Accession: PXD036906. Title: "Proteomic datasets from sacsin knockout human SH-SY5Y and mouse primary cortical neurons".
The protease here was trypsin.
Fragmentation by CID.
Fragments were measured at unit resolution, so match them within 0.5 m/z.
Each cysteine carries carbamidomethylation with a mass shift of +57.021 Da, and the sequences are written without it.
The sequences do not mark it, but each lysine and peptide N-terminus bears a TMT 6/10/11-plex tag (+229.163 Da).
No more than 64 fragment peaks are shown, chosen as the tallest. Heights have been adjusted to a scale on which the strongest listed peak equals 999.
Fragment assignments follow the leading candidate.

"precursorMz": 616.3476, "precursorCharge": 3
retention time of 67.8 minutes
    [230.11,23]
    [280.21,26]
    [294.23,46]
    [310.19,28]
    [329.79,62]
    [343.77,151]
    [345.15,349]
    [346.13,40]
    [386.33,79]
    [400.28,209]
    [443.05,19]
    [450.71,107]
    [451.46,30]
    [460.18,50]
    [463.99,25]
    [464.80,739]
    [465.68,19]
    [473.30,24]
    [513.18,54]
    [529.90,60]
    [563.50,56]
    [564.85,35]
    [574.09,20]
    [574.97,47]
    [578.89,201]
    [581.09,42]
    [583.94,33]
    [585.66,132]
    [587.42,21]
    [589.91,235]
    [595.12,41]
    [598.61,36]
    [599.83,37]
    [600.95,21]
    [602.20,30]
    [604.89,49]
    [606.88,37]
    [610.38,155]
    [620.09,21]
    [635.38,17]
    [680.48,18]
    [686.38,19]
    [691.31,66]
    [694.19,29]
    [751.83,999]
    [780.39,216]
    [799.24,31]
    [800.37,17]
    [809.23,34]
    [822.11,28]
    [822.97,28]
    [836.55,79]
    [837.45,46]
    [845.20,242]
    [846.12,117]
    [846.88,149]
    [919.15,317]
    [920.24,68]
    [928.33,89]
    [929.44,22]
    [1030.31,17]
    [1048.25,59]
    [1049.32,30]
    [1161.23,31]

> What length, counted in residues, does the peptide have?
Peptide length = 12 residues.

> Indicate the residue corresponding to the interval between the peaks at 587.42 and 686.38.
With a residue mass of 99.07, valine (V) matches the gap of 98.96.

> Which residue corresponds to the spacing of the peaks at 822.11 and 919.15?
The observed gap, 97.04, agrees with the residue mass of proline (P), 97.05.

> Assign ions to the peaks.
294.23	b(1)++
343.77	b(2)++
345.15	y(3)+
400.28	b(3)++
464.80	b(4)++
513.18	b(5)++
578.89	b(6)++
581.09	y(10)++
587.42	b(1)+
610.38	precursor-H2O+++
620.09	y(5)+
686.38	b(2)+
691.31	y(6)+
694.19	b(8)++
751.83	b(9)++
780.39	b(10)++
822.11	y(7)+
919.15	y(8)+
920.24	y(8)+ iso1
928.33	b(4)+
929.44	b(4)+ iso1
1048.25	y(9)+
1049.32	y(9)+ iso1
1161.23	y(10)+

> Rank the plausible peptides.
KVIEPMACDGLR
Confidence: 0.99

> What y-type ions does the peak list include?
y3, y5, y6, y7, y8, y9 and y10.

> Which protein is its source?
Plasma membrane calcium-transporting ATPase 2 (Atp2b2, Q9R0K7), residues 614 to 625.